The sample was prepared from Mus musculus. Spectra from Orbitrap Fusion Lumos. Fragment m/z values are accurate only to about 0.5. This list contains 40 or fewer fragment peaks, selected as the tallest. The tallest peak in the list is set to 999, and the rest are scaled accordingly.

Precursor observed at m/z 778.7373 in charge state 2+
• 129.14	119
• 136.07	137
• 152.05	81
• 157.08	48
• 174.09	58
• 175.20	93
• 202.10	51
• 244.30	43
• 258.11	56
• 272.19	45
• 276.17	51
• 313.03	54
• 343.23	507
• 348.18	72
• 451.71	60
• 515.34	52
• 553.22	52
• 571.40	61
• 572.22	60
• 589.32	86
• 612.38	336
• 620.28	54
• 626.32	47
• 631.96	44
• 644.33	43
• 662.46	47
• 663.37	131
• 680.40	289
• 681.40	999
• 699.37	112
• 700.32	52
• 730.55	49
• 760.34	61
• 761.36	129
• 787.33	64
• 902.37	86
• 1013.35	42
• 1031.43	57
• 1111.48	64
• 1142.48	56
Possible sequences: no reliable match
Precursor neutral mass: 1555.460 Da